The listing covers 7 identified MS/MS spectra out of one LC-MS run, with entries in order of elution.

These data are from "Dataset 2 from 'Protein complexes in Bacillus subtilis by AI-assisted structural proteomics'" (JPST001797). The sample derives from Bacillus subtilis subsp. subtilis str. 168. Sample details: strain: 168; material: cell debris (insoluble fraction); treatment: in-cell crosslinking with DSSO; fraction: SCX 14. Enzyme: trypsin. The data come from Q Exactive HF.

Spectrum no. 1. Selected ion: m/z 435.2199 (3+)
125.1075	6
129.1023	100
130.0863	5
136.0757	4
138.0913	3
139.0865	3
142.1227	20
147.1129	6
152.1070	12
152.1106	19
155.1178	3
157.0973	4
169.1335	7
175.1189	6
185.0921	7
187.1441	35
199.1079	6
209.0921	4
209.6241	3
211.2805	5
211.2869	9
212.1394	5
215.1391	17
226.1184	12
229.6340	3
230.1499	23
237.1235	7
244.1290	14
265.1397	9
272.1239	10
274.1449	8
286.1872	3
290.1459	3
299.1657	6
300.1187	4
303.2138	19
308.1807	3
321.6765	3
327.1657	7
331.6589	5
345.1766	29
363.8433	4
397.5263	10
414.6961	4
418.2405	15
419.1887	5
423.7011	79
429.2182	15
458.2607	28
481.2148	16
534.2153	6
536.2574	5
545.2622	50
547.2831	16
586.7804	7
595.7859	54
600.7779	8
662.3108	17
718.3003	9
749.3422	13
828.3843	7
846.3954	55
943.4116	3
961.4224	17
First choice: LTKDPSDEDRK
Certainty: 0.99
Peak annotations: 129.1023 [y(1)-H2O], 423.7011 [y(7)^2], 846.3954 [y(7)], 595.7859 [y(10)^2], 545.2622 [y(9)^2], 187.1441 [a(2)], 345.1766 [TKD internal], 458.2607 [b(4)], 230.1499 [TK internal], 152.1106 [y(2)^2], 303.2138 [y(2)], 961.4224 [y(8)], 662.3108 [y(5)], 215.1391 [b(2)], 547.2831 [y(4)], 481.2148 [y(8)^2], 429.2182 [p-H2O^3], 418.2405 [y(3)], 244.1290 [KD internal], 749.3422 [y(6)], 397.5263 [y(10)^3], 265.1397 [y(4)-H2O^2], 274.1449 [y(4)^2], 185.0921 [PS internal], 586.7804 [y(10)-H2O^2], 828.3843 [y(7)-H2O], 327.1657 [TKD-H2O internal], 147.1129 [y(1)], 212.1394 [TK-H2O internal], 130.0863 [y(1)-NH3], 536.2574 [y(9)-H2O^2], 331.6589 [y(5)^2], 414.6961 [y(7)-H2O^2], 363.8433 [y(9)^3], 157.0973 [PS-CO internal], 300.1187 [DPS internal], 209.6241 [y(3)^2], 229.6340 [b(4)^2], 943.4116 [y(8)-H2O], 286.1872 [y(2)-NH3], 321.6765 [b(6)^2]

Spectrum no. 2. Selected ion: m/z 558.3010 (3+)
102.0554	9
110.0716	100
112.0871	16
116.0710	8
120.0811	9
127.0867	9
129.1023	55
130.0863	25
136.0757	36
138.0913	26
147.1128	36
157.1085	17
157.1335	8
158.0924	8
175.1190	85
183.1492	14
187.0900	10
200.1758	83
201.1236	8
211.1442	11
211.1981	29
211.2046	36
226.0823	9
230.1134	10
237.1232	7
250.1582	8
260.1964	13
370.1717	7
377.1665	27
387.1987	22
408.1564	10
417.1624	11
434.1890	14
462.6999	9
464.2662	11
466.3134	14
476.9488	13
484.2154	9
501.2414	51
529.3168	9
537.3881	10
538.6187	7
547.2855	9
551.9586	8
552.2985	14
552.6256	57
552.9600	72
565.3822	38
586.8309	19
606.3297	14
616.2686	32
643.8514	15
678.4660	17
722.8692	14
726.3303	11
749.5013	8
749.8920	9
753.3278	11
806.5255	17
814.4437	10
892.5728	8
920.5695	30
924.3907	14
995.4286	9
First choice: RPIVVIAGNHDNPDR
Certainty: 0.99
Peak annotations: 110.0716 [imm H], 175.1190 [y(1)], 552.9600 [p-NH3^3 isotope], 552.6256 [p-NH3^3], 501.2414 [y(4)], 565.3822 [b(5)], 616.2686 [y(5)], 920.5695 [b(9)], 377.1665 [y(6)^2], 387.1987 [y(3)], 586.8309 [b(11)^2], 157.1085 [y(1)-H2O], 806.5255 [b(8)], 678.4660 [b(6)], 112.0871 [imm R-NH3], 643.8514 [b(12)^2], 924.3907 [y(8)], 466.3134 [b(4)], 434.1890 [y(7)^2], 183.1492 [PI-CO internal], 552.2985 [p-H2O^3], 211.1442 [PI internal], 753.3278 [y(6)], 537.3881 [a(5)], 749.8920 [b(14)^2], 995.4286 [y(9)], 484.2154 [y(4)-NH3], 462.6999 [y(8)^2], 529.3168 [b(10)^2], 892.5728 [a(9)], 749.5013 [b(7)], 158.0924 [y(1)-NH3], 370.1717 [y(3)-NH3]

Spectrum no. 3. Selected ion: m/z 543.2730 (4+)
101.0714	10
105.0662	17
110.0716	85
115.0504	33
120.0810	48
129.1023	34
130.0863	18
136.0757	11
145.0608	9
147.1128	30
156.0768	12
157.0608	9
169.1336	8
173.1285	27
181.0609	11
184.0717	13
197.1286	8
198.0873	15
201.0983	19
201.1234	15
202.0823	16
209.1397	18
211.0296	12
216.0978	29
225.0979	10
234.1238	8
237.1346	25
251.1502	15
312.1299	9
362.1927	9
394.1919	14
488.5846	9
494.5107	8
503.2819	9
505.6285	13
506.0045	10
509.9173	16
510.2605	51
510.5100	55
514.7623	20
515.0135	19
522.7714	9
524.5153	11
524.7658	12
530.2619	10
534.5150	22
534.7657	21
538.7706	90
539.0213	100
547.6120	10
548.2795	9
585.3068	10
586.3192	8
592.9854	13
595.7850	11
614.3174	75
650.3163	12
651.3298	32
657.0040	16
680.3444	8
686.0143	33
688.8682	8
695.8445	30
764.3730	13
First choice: GGSQSLIHSLNFAAHM[Oxidation]DQLK
Certainty: 0.99
Peak annotations: 539.0213 [p-NH3^4], 110.0716 [imm H], 614.3174 [y(16)^3], 120.0810 [imm F], 129.1023 [y(1)-H2O], 686.0143 [y(18)^3], 115.0504 [b(2)], 147.1128 [y(1)], 695.8445 [y(12)^2], 216.0978 [SQ internal], 173.1285 [SL-CO internal], 514.7623 [y(18)^4], 515.0135 [y(18)^4 isotope], 130.0863 [y(1)-NH3], 202.0823 [b(3)], 657.0040 [y(17)^3], 509.9173 [y(13)^3], 198.0873 [SQ-H2O internal], 201.1234 [SL internal], 251.1502 [IH internal], 394.1919 [y(6)^2], 764.3730 [y(13)^2], 184.0717 [b(3)-H2O], 650.3163 [y(5)], 595.7850 [y(10)^2], 225.0979 [HS internal], 585.3068 [y(15)^3], 547.6120 [y(14)^3], 101.0714 [imm Q], 530.2619 [b(6)], 312.1299 [b(4)-H2O], 145.0608 [GS internal], 362.1927 [y(6)-CH4SO^2], 503.2819 [y(4)], 586.3192 [y(5)-CH4SO]

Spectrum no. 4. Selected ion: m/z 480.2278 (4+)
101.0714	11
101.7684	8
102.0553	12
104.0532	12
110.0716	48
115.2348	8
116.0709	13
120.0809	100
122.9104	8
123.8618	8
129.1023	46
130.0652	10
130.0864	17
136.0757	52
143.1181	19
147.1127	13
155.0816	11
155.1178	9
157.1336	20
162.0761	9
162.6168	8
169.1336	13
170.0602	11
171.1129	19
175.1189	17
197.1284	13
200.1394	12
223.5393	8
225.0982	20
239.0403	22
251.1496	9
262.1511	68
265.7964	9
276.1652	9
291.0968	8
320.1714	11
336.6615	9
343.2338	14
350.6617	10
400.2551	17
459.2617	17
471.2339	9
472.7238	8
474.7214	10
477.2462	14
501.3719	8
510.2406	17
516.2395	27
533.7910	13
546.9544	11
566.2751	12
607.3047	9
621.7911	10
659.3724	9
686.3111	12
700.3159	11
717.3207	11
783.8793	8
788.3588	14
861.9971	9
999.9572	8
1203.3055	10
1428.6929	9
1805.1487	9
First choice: ISHYSEAVALM[Oxidation]HWDSR
Certainty: 0.90
Peak annotations: 262.1511 [y(2)], 136.0757 [imm Y], 110.0716 [imm H], 516.2395 [y(8)^2], 175.1189 [y(1)], 788.3588 [b(7)], 104.0532 [imm M], 102.0553 [imm E], 700.3159 [y(5)], 320.1714 [b(3)-H2O], 717.3207 [b(6)], 350.6617 [y(5)^2]

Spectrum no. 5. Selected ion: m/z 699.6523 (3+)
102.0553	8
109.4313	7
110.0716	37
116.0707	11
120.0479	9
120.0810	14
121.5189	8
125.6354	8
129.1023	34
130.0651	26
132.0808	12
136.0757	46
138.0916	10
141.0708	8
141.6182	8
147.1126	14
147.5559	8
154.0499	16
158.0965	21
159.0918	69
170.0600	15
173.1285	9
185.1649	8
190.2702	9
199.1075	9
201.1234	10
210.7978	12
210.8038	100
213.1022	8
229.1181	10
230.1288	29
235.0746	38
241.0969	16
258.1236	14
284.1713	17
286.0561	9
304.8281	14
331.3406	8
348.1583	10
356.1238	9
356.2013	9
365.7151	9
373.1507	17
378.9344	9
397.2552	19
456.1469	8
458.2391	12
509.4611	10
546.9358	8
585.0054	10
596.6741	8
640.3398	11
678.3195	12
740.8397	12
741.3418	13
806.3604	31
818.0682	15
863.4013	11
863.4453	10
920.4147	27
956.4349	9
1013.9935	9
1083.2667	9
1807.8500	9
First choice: WADIMSM[Oxidation]DGTENAYVLHK
Certainty: 0.85
Alternative assignments: something unlisted - 0.15
Peak annotations: 159.0918 [imm W], 136.0757 [imm Y], 110.0716 [imm H], 129.1023 [y(1)-H2O], 806.3604 [y(14)^2], 230.1288 [a(2)], 920.4147 [y(16)^2], 397.2552 [y(3)], 373.1507 [b(3)], 284.1713 [y(2)], 258.1236 [b(2)], 147.1126 [y(1)], 741.3418 [y(13)^2 isotope], 678.3195 [p-CH4SO^3], 740.8397 [y(13)^2], 365.7151 [y(6)^2], 102.0553 [imm E]

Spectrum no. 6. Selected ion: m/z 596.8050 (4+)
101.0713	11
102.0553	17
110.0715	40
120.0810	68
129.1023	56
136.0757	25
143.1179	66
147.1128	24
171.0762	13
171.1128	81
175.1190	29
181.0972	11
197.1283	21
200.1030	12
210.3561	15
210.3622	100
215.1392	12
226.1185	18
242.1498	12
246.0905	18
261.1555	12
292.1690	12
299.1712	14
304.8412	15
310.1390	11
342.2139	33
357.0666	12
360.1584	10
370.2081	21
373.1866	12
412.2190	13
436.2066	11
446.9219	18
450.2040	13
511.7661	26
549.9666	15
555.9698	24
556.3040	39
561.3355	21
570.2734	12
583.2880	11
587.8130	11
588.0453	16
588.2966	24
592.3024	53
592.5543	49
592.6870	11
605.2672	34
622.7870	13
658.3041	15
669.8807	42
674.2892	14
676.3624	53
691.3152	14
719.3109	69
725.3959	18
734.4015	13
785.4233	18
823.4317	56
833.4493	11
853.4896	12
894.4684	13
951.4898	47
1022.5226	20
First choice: RDEFGNPTEPFQIHGITALNK
Certainty: 0.90
Peak annotations: 719.3109 [b(6)], 120.0810 [imm F], 129.1023 [y(1)-H2O], 592.3024 [p-H2O^4], 592.5543 [p-NH3^4], 669.8807 [y(12)^2], 110.0715 [imm H], 556.3040 [y(15)^3 isotope], 605.2672 [b(5)], 555.9698 [y(15)^3], 147.1128 [y(1)], 446.9219 [y(12)^3], 725.3959 [y(13)-H2O^2], 102.0553 [imm E], 299.1712 [ALN internal], 691.3152 [a(6)], 450.2040 [b(8)-H2O^2], 734.4015 [y(13)^2], 261.1555 [y(2)], 373.1866 [a(3)], 853.4896 [y(8)], 101.0713 [imm Q], 833.4493 [y(15)^2], 360.1584 [b(6)^2]

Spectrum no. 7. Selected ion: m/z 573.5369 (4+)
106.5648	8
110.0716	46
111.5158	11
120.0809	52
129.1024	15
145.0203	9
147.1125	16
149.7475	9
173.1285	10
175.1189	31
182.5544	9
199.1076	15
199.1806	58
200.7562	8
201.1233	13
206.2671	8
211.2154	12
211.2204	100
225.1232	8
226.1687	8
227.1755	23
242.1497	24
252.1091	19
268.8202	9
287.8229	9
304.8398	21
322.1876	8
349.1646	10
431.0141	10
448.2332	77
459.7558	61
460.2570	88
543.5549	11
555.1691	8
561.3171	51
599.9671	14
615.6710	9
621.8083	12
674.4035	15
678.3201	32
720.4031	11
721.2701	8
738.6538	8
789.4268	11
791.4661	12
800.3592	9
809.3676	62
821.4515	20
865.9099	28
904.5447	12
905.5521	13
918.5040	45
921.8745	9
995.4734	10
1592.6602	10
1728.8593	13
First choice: HNLLADRYEQDFDLIVC[+71.0371]R
Certainty: 0.90
Peak annotations: 448.2332 [y(3)], 809.3676 [b(13)^2], 199.1806 [LL-CO internal], 120.0809 [imm F], 561.3171 [y(4)], 110.0716 [imm H], 678.3201 [b(11)^2], 175.1189 [y(1)], 865.9099 [b(14)^2], 227.1755 [LL internal], 252.1091 [b(2)], 674.4035 [y(5)], 789.4268 [y(6)], 349.1646 [y(2)], 800.3592 [b(13)-H2O^2]